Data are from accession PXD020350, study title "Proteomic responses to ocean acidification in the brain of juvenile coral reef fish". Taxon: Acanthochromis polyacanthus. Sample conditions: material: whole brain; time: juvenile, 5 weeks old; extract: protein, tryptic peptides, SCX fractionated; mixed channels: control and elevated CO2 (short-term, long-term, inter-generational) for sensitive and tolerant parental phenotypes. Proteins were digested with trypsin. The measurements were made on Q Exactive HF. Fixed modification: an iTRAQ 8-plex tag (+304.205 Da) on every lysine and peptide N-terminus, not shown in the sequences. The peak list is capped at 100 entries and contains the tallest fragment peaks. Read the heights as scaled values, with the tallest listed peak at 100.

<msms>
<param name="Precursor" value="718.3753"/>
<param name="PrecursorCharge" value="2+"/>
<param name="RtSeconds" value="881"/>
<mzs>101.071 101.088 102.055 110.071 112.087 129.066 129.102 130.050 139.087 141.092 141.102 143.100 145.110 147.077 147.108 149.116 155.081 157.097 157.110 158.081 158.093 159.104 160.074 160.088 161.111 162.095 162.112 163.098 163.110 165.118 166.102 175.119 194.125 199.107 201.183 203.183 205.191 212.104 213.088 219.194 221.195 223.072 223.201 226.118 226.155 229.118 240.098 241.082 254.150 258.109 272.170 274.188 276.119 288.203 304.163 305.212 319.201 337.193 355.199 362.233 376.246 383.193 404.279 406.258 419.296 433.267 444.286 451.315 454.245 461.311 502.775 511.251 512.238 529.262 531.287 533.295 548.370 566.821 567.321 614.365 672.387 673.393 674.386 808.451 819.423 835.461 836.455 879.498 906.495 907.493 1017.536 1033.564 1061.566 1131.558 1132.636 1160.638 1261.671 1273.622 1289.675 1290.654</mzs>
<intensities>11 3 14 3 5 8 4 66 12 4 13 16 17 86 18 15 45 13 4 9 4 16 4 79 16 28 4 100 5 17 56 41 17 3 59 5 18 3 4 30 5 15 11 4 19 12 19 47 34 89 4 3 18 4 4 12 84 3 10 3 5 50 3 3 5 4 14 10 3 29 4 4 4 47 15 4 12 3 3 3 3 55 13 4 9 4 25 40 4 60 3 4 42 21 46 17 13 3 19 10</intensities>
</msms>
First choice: RPDYAPGVEQ
P(correct): 99%
PTMs: only the fixed ones | Formula: C56[13C]7H98N17[15N]O20 | Theoretical neutral mass: 1434.7410 Da | Precursor error: -3.4 ppm | Matched intensity: 43% | Backbone bonds with an ion: 8 of 9 | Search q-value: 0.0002 | Observed mass: 1434.736 Da | Order not fixed by the main ion series: P2-D3
Explained peaks: 101.071: imm Q, 102.055: imm E, 112.087: imm R-NH3, 129.066: y1-H2O, 130.050: y1-NH3, 147.077: y1, 226.118: int(APG), 254.150: int(PGV), 258.109: y2-H2O, 276.119: y2, 305.212: tag ion, 383.193: int(PGVE), 454.245: b5²⁺, 461.311: b1, 502.775: b6²⁺, 511.251: y5-H2O, 512.238: y5-NH3, 529.262: y5, 531.287: b7²⁺, 673.393: b3, 819.423: b4-NH3, 836.455: b4, 879.498: a5, 907.493: b5, 1061.566: b7, 1132.636: a8, 1160.638: b8, 1289.675: b9